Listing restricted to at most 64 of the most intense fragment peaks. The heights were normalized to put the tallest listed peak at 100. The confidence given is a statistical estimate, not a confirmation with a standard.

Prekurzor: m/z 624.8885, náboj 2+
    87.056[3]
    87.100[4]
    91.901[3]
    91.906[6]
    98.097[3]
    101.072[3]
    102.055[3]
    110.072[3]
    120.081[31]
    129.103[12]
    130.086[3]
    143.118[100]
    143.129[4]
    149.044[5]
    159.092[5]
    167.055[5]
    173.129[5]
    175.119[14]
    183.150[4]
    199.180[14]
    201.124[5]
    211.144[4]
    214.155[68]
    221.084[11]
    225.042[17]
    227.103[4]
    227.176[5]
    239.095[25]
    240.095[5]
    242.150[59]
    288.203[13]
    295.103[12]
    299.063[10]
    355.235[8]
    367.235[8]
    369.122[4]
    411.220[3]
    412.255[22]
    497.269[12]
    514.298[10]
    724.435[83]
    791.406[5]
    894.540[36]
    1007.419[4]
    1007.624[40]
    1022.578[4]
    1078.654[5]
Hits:
1) [+57.0215]-LALGIPLPELR: 0.85
2) anything else: 0.15
Formula: C58H101N15O15 | Calculated monoisotopic mass: 1247.7602 Da | Mass error: +1.8 ppm | Bond coverage: 8 of 10 | Protein: Multifunctional protein CAD (CAD, P27708) | Observed mass: 1247.762 Da | Stretches of unproven order: P6-L7, P8-E9
Fragment ions:
    87.056[3] = none
    87.100[4] = none
    91.901[3] = none
    91.906[6] = none
    98.097[3] = none
    101.072[3] = none
    102.055[3] = E immonium
    110.072[3] = none
    120.081[31] = none
    129.103[12] = none
    130.086[3] = none
    143.118[100] = a1
    143.129[4] = none
    149.044[5] = none
    159.092[5] = none
    167.055[5] = none
    173.129[5] = none
    175.119[14] = y1
    183.150[4] = internal IP-CO
    199.180[14] = none
    201.124[5] = none
    211.144[4] = internal IP
    214.155[68] = a2
    221.084[11] = none
    225.042[17] = none
    227.103[4] = internal PE
    227.176[5] = none
    239.095[25] = none
    240.095[5] = none
    242.150[59] = b2
    288.203[13] = y2
    295.103[12] = none
    299.063[10] = none
    355.235[8] = b3
    367.235[8] = none
    369.122[4] = none
    411.220[3] = none
    412.255[22] = b4
    497.269[12] = y4-NH3
    514.298[10] = y4
    724.435[83] = y6
    791.406[5] = none
    894.540[36] = y8
    1007.419[4] = none
    1007.624[40] = y9
    1022.578[4] = none
    1078.654[5] = y10

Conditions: The sample was taken from Homo sapiens. Conditions of this sample: strain: HEK293T; material: cells; treatment: paclitaxel (mitotic arrest); time: mitosis; medium: DMEM with 10% fetal bovine serum; extract: anti-FLAG immunoprecipitation, in-gel digest. Enzyme used for proteolysis: trypsin. The instrument in this experiment was Q Exactive HF; ions were fragmented by HCD.